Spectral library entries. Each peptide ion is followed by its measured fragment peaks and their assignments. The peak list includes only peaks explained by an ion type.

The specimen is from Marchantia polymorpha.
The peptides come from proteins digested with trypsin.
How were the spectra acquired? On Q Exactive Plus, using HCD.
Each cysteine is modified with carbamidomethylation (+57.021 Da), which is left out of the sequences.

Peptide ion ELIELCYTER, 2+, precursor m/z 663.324
102.055 = 7 (a1) | 133.043 = 4 (immonium C(cam)) | 136.075 = 2 (immonium Y) | 175.118 = 16 (y1) | 199.181 = 5 (internal LI-28)
215.138 = 87 (a2) | 225.122 = 15 (b2-18) | 227.175 = 3 (internal LI) | 243.133 = 99 (b2) | 274.119 = 2 (internal LC)
304.161 = 6 (y2) | 338.206 = 21 (b3-18) | 356.216 = 14 (b3) | 364.653 = 4 (y5^2+) | 385.152 = 5 (internal ELC-18)
388.180 = 2 (y3-17) | 403.161 = 2 (internal ELC) | 405.208 = 14 (y3) | 407.140 = 1 (internal CYT-18) | 421.194 = 3 (y6^2+)
425.146 = 1 (internal CYT) | 457.263 = 1 (a4) | 467.247 = 11 (b4-18) | 485.260 = 7 (b4) | 533.252 = 2 (y8-18^2+)
542.260 = 3 (y8^2+) | 568.271 = 29 (y4) | 580.331 = 1 (b5-18) | 710.288 = 2 (y5-18) | 711.275 = 4 (y5-17)
728.300 = 74 (y5) | 841.384 = 76 (y6) | 952.412 = 14 (y7-18) | 953.402 = 4 (y7-17) | 970.426 = 100 (y7)
1083.510 = 48 (y8)
Reliability: confident

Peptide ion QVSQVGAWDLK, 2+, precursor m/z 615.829
101.071 = 18 (a1) | 129.102 = 100 (y1-18) | 130.086 = 37 (y1-17) | 147.112 = 73 (y1) | 159.093 = 17 (immonium W)
200.139 = 87 (a2) | 210.123 = 18 (b2-18) | 228.134 = 36 (b2) | 260.196 = 80 (y2) | 297.154 = 17 (b3-18)
315.168 = 19 (b3) | 426.197 = 17 (b4-17) | 561.302 = 26 (y4) | 606.821 = 64 (parent-18^2+) | 689.360 = 86 (y6)
788.428 = 49 (y7) | 953.445 = 32 (b9-18) | 1003.517 = 83 (y9)
Reliability: confident

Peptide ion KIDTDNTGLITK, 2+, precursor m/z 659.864
101.108 = 7 (a1) | 129.102 = 100 (y1-18) | 130.087 = 8 (y1-17) | 147.113 = 21 (y1) | 224.177 = 3 (b2-18)
230.151 = 6 (y2-18) | 242.186 = 9 (b2) | 248.160 = 35 (y2) | 357.214 = 7 (b3) | 361.246 = 9 (y3)
531.352 = 6 (y5) | 632.400 = 4 (y6) | 650.860 = 8 (parent-18^2+) | 651.354 = 15 (parent-17^2+) | 746.447 = 7 (y7)
845.393 = 10 (b8) | 861.457 = 5 (y8) | 930.487 = 3 (a9) | 958.479 = 16 (b9) | 962.519 = 14 (y9)
1059.538 = 3 (y10-18) | 1071.562 = 13 (b10) | 1077.542 = 48 (y10) | 1172.603 = 7 (b11) | 1190.624 = 21 (y11)
Reliability: confident

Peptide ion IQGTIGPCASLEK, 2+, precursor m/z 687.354
101.071 = 11 (immonium Q) | 129.102 = 30 (y1-18) | 130.086 = 16 (y1-17) | 147.112 = 41 (y1) | 173.128 = 61 (internal SL-28)
183.112 = 9 (internal SL-18) | 186.087 = 12 (internal QG) | 201.123 = 24 (internal SL) | 214.155 = 7 (a2) | 225.123 = 29 (b2-17)
242.149 = 77 (b2) | 276.155 = 8 (y2) | 282.145 = 12 (b3-17) | 299.169 = 19 (b3) | 382.208 = 23 (b4-18)
400.217 = 22 (b4) | 476.271 = 11 (y4) | 621.809 = 17 (y12-18^2+) | 804.392 = 35 (y7) | 861.411 = 99 (y8)
974.493 = 38 (y9) | 1075.541 = 14 (y10) | 1132.565 = 100 (y11) | 1243.584 = 10 (y12-17)
Reliability: fairly confident

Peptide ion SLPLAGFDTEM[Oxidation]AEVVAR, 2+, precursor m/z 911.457
120.080 = 5 (immonium F) | 173.128 = 20 (a2) | 175.119 = 13 (y1) | 183.149 = 49 (internal LP-28) | 201.123 = 12 (b2)
211.144 = 52 (internal LP) | 246.155 = 16 (y2) | 280.165 = 6 (b3-18) | 282.181 = 43 (internal PLA) | 298.175 = 22 (b3)
339.202 = 11 (internal PLAG) | 345.224 = 15 (y3) | 383.265 = 4 (a4) | 391.159 = 3 (internal AGFD) | 393.249 = 9 (b4-18)
411.259 = 7 (b4) | 444.291 = 10 (y4) | 454.302 = 6 (a5) | 464.286 = 10 (b5-18) | 482.296 = 6 (b5)
486.271 = 7 (internal PLAGF) | 521.308 = 5 (b6-18) | 573.336 = 4 (y5) | 601.298 = 14 (internal PLAGFD) | 644.373 = 9 (y6)
706.327 = 7 (y13^2+) | 727.411 = 4 (y7-64) | 762.869 = 3 (y14^2+) | 779.397 = 31 (y15-64^2+) | 791.409 = 9 (y7)
802.391 = 10 (y15-18^2+) | 811.396 = 100 (y15^2+) | 856.446 = 4 (y8-64) | 920.448 = 9 (y8) | 957.500 = 7 (y9-64)
1072.525 = 12 (y10-64) | 1136.523 = 26 (y10) | 1219.587 = 7 (y11-64) | 1276.615 = 27 (y12-64) | 1283.591 = 13 (y11)
1340.613 = 45 (y12) | 1347.650 = 15 (y13-64) | 1411.651 = 30 (y13) | 1524.736 = 6 (y14) | 1621.779 = 4 (y15)
Reliability: confident